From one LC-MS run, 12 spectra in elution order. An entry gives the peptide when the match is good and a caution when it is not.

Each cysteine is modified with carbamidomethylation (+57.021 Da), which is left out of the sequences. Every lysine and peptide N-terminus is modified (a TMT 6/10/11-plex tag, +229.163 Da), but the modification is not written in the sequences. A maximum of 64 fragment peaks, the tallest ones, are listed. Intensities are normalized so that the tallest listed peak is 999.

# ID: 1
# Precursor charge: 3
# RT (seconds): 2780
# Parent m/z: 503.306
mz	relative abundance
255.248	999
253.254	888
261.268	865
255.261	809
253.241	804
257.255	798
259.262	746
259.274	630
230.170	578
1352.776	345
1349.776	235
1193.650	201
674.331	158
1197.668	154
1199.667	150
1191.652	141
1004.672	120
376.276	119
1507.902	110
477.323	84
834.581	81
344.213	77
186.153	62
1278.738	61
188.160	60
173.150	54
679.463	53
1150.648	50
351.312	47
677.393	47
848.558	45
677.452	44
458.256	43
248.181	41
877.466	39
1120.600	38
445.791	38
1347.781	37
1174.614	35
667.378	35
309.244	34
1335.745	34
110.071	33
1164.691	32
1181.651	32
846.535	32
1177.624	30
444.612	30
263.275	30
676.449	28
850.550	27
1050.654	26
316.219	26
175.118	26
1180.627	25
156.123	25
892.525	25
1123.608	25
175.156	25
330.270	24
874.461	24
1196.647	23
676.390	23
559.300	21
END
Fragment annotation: 230.170 whole tag; 316.219 a1; 344.213 b1; 376.276 y1; 458.256 b2; 477.323 y2; 559.300 b3; 674.331 b4; 834.581 y3; 1050.654 y5; 1164.691 y6; 1507.902 parent
Plausible peptides:
1. NNTDKTK (confidence 0.90)
Modified residues: only the fixed ones | Chemical formula: C56[13C]12H117N14[15N]3O20 | Intensity explained: 13% | Observed mass: 1506.896 Da

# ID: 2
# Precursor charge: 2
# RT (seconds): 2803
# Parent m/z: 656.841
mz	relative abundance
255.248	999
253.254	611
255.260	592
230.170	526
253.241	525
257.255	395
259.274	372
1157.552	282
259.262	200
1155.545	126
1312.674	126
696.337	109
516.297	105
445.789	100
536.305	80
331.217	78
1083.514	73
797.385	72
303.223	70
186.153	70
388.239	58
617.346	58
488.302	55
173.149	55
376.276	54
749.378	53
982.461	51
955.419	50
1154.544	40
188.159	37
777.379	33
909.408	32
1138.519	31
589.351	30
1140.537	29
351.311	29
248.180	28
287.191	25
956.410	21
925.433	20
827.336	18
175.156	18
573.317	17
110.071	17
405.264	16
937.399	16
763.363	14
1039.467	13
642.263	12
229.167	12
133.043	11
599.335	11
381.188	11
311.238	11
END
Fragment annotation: 133.043 imm C(cam); 230.170 whole tag; 303.223 a1; 331.217 b1; 376.276 y1; 388.239 b2; 488.302 a3; 516.297 b3; 536.305 y2; 589.351 a4; 599.335 b4-H2O; 617.346 b4; 696.337 y3; 749.378 a5; 777.379 b5; 797.385 y4; 909.408 a6; 937.399 b6; 982.461 y6; 1312.674 parent
Plausible peptides:
1. TGQTCCK (confidence 0.90)
Modified residues: only the fixed ones | Chemical formula: C47[13C]8H95N13[15N]2O17S2 | Intensity explained: 25% | Observed mass: 1311.667 Da

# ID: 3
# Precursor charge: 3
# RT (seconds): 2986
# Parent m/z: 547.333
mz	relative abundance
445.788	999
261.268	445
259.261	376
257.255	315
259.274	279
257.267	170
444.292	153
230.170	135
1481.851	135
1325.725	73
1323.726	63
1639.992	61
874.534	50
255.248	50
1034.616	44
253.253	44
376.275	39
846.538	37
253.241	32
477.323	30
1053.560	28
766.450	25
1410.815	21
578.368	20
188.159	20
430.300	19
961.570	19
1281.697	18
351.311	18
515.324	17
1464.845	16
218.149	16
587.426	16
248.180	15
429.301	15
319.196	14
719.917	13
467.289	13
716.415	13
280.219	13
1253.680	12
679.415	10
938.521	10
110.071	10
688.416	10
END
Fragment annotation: 230.170 whole tag; 376.275 y1; 477.323 y2; 578.368 y3; 587.426 b1; 679.415 y4; 766.450 y5; 846.538 a4; 874.534 b4; 961.570 b5; 1053.560 y8
Plausible peptides:
1. KTGESTTTK (confidence 0.90)
Modified residues: only the fixed ones | Chemical formula: C62[13C]12H129N14[15N]3O23 | Intensity explained: 10% | Observed mass: 1638.977 Da

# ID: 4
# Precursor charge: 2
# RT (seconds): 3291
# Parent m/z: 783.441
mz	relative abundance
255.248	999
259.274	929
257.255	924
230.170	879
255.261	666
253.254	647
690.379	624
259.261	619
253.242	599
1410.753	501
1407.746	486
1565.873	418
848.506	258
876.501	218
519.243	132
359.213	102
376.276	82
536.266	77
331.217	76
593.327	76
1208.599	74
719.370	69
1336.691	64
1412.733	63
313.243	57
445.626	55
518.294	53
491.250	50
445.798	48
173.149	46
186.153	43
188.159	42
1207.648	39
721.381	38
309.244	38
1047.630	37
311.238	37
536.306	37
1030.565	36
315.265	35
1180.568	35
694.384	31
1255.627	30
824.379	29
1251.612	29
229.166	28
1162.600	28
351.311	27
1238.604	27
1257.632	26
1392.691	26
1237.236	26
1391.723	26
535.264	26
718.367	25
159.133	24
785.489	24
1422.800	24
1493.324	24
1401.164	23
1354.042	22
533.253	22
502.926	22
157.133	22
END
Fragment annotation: 230.170 whole tag; 331.217 a1; 359.213 b1; 376.276 y1; 491.250 a2; 518.294 y2-H2O; 519.243 b2; 536.306 y2; 593.327 y3; 690.379 y4; 848.506 a3; 876.501 b3; 1030.565 b5; 1047.630 y5; 1565.873 parent
Plausible peptides:
1. ECKPGCK (confidence 0.99)
Modified residues: only the fixed ones | Chemical formula: C58[13C]12H119N14[15N]3O18S2 | Intensity explained: 28% | Observed mass: 1564.867 Da

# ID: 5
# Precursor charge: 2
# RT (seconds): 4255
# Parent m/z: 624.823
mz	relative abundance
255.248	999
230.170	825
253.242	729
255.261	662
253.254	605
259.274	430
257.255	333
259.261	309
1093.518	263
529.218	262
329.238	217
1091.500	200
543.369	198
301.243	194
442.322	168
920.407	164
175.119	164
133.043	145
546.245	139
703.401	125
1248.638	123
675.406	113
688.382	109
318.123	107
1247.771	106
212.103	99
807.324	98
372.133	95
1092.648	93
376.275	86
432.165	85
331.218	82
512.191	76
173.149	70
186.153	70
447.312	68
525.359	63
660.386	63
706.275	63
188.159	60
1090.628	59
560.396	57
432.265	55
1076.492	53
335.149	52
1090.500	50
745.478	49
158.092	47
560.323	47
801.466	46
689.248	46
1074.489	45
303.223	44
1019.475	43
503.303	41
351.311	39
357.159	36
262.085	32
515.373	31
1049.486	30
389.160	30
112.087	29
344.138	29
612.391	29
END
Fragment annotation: 112.087 imm R-NH3; 133.043 imm C(cam); 158.092 y1-NH3; 175.119 y1; 230.170 whole tag; 301.243 a1; 318.123 y2-NH3; 329.238 b1; 335.149 y2; 372.133 int(CPN); 432.165 y3-NH3; 442.322 b2; 515.373 a3; 525.359 b3-H2O; 529.218 y4-NH3; 543.369 b3; 546.245 y4; 675.406 a4; 689.248 y5-NH3; 703.401 b4; 706.275 y5; 807.324 y6; 920.407 y7; 1248.638 parent
Plausible peptides:
1. VLTCPNCR (confidence 0.99)
Modified residues: only the fixed ones | Chemical formula: C48[13C]4H90N15[15N]O15S2 | Intensity explained: 36% | Observed mass: 1247.631 Da
Further peaks fit a co-eluting peptide: TTAGQLAK (2+), giving 376.275 y1; 432.265 b2; 447.312 y2; 503.303 b3; 560.323 b4; 560.396 y3; 688.382 b5; 745.478 y5; 801.466 b6

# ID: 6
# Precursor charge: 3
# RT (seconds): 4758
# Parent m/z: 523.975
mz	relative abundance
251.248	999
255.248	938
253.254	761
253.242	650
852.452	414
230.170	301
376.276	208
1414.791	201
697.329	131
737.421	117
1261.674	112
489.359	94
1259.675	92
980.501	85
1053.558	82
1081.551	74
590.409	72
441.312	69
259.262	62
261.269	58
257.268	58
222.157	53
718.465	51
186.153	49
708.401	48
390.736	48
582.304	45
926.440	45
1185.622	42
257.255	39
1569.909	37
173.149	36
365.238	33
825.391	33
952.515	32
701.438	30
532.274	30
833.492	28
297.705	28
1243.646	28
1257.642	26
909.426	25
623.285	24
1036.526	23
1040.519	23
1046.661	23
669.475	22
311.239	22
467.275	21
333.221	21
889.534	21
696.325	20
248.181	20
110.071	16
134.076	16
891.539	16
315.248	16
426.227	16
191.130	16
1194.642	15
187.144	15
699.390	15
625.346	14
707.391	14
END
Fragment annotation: 110.071 imm H; 230.170 whole tag; 376.276 y1; 426.227 b6++; 489.359 y2; 532.274 b8-H2O++; 701.438 y4-H2O; 737.421 b5; 833.492 y5; 952.515 b7; 1053.558 a8; 1081.551 b8; 1194.642 b9; 1569.909 parent
Plausible peptides:
1. VVHGDNTEIK (confidence 0.75)
2. AMPPQPTELK (confidence 0.15)
The evidence is split between these peptides.
Observed mass: 1568.903 Da

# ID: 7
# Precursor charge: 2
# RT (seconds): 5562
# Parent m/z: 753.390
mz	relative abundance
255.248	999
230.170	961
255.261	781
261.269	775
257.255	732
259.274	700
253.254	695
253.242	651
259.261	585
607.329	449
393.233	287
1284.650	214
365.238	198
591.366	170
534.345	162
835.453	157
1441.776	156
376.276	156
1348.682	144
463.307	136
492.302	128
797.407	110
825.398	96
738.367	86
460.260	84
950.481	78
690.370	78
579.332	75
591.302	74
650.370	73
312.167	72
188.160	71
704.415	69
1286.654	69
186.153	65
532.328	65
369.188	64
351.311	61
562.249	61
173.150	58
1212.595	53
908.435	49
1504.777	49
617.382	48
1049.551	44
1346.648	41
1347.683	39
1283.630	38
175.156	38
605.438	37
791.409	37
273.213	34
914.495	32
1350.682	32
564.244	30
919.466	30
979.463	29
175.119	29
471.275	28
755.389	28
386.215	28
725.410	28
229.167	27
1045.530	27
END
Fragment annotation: 230.170 whole tag; 365.238 a1; 376.276 y1; 393.233 b1; 463.307 y2; 492.302 b2; 534.345 y3; 579.332 a3; 607.329 b3; 617.382 y4-CH4SO; 704.415 y5-CH4SO; 738.367 b4; 797.407 a5; 825.398 b5; 835.453 y6-CH4SO; 908.435 b6-CH4SO; 950.481 y7-CH4SO; 1049.551 y8-CH4SO
Plausible peptides:
1. YVDMSM[Oxidation]ASK (confidence 0.99)
Modified residues: oxidation on M6 | Chemical formula: C59[13C]8H110N12[15N]2O20S2 | Intensity explained: 29% | Observed mass: 1504.765 Da

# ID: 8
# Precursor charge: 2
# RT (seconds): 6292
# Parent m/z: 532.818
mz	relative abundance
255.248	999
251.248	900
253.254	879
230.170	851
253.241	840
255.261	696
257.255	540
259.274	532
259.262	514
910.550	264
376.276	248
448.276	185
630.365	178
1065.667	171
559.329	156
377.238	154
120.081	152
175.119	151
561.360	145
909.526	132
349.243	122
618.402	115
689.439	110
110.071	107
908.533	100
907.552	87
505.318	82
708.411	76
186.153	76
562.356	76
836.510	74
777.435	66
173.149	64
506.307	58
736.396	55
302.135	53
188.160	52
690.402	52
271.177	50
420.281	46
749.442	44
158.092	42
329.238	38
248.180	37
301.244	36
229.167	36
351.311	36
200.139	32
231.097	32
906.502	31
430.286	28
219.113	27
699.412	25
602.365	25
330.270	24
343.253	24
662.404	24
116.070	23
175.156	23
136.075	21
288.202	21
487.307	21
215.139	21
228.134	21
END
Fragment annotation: 120.081 imm F; 158.092 y1-NH3; 175.119 y1; 230.170 whole tag; 271.177 y2-NH3; 288.202 y2; 301.244 a1; 329.238 b1; 430.286 b2; 506.307 y4; 559.329 b3; 630.365 b4; 736.396 y6; 749.442 a5; 777.435 b5
Plausible peptides:
1. VTEAFLR (confidence 0.90)
Modified residues: only the fixed ones | Chemical formula: C46[13C]4H82N11[15N]O13 | Intensity explained: 18% | Observed mass: 1063.621 Da

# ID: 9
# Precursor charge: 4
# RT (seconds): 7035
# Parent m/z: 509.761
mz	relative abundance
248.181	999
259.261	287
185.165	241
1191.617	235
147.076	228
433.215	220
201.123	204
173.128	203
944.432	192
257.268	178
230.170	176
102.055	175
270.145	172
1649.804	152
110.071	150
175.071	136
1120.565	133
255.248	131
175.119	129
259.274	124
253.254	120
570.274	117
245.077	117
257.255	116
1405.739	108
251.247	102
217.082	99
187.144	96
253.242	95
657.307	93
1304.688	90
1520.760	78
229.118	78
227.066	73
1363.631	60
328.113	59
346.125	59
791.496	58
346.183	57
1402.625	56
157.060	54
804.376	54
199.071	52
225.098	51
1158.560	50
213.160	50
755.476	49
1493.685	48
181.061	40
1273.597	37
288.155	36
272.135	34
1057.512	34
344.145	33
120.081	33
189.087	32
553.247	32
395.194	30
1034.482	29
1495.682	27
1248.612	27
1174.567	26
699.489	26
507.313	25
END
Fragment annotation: 102.055 imm E; 110.071 imm H; 120.081 imm F; 175.119 y1; 230.170 whole tag; 272.135 y2-NH3; 346.183 y3; 433.215 y4; 553.247 y5-NH3; 570.274 y5; 657.307 y6; 804.376 y7; 944.432 y9-H2O; 1057.512 y10-H2O; 1158.560 y11-H2O; 1273.597 y12-H2O; 1402.625 y13-H2O
Plausible peptides:
1. SSLVEDTIASFSHSGNR (confidence 0.90)
Modified residues: only the fixed ones | Chemical formula: C83[13C]4H139N24[15N]O31 | Intensity explained: 23% | Observed mass: 2035.015 Da

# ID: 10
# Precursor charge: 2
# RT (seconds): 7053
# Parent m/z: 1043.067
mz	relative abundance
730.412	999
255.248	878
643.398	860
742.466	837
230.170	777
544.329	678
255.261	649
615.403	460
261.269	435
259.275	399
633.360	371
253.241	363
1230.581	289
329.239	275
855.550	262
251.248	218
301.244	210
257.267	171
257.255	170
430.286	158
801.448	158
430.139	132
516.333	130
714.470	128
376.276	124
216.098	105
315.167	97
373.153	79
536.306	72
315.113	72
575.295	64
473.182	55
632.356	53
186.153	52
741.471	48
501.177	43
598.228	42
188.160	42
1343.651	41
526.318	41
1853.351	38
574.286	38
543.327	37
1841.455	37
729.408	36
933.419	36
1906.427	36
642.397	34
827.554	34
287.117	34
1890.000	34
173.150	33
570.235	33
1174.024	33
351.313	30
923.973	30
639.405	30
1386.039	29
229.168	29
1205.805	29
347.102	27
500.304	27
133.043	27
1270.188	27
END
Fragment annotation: 133.043 imm C(cam); 216.098 int(TN); 230.170 whole tag; 301.244 a1; 315.113 int(PGC); 315.167 int(TNV); 329.239 b1; 347.102 int(CDA); 376.276 y1; 430.139 int(PGCD); 430.286 b2; 501.177 int(PGCDA); 516.333 a3; 526.318 b3-H2O; 536.306 y2; 544.329 b3; 598.228 int(PGCDAP); 615.403 a4; 633.360 y3; 643.398 b4; 714.470 a5; 730.412 y4; 742.466 b5; 801.448 y5; 827.554 a6; 855.550 b6; 1230.581 y9
Plausible peptides:
1. VTNVVIPGCDAPPCK (confidence 0.99)
Modified residues: only the fixed ones | Chemical formula: C85[13C]8H155N21[15N]2O26S2 | Intensity explained: 63% | Observed mass: 2084.119 Da

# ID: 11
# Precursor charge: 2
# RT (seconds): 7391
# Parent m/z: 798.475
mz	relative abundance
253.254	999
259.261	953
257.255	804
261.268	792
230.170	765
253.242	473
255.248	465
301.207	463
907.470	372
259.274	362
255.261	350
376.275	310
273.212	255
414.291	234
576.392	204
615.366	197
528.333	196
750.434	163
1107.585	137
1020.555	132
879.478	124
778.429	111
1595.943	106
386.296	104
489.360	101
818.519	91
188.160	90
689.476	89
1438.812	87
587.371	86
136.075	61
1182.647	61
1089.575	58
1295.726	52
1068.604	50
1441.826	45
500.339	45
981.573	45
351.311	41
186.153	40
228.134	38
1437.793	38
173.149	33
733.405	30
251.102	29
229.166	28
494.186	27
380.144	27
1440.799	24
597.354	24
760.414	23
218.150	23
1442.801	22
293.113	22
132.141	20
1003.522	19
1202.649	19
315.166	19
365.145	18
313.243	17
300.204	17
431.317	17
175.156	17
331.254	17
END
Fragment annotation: 136.075 imm Y; 230.170 whole tag; 273.212 a1; 301.207 b1; 315.166 int(LNS); 365.145 int(NSY); 376.275 y1; 380.144 int(SYE); 386.296 a2; 414.291 b2; 489.360 y2; 494.186 int(NSYE); 500.339 a3; 528.333 b3; 576.392 y3; 587.371 a4; 597.354 b4-H2O; 615.366 b4; 689.476 y4; 750.434 a5; 760.414 b5-H2O; 778.429 b5; 818.519 y5; 879.478 a6; 907.470 b6; 981.573 y6; 1003.522 b7-NH3; 1020.555 b7; 1068.604 y7; 1089.575 b8-H2O; 1107.585 b8; 1182.647 y8; 1595.943 parent
Plausible peptides:
1. ALNSYELSIK (confidence 0.99)
Modified residues: only the fixed ones | Chemical formula: C67[13C]8H124N14[15N]2O21 | Intensity explained: 44% | Observed mass: 1594.935 Da

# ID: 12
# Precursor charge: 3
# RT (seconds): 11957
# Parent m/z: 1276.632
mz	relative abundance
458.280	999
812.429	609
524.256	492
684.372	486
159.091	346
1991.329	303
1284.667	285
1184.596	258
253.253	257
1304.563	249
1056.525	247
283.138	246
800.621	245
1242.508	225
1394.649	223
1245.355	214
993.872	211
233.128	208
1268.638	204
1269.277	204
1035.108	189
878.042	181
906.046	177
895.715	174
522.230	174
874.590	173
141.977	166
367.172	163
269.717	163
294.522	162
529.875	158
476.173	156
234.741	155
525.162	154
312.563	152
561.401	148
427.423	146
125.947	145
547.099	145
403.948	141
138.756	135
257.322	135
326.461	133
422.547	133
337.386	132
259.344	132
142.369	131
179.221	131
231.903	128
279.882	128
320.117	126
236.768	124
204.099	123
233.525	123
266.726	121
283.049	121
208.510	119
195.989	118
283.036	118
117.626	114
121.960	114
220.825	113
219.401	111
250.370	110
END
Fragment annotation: 159.091 imm W; 283.138 int(PAN); 458.280 b2; 524.256 y4; 684.372 b4; 812.429 b5; 1184.596 y10; 1268.638 b9
Plausible peptides:
1. LDPEQWGVNVQPYSGSPANFEVFTGLLEPHDR (confidence 0.60)
2. something else (confidence 0.40)
Observed mass: 3826.874 Da

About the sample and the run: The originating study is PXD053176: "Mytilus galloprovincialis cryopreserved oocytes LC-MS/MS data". This one is from Mytilus galloprovincialis. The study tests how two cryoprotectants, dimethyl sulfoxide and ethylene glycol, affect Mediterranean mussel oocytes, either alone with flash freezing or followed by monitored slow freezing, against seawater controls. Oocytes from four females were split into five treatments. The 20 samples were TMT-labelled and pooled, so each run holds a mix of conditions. Conditions of this sample: material: oocytes; multiplexed conditions: seawater control, DMSO 1.5 M, ethylene glycol 1.5 M, each cryoprotectant with flash freezing or monitored slow freezing; fraction: 5. The sample was digested using trypsin. The instrument was LTQ Orbitrap Elite.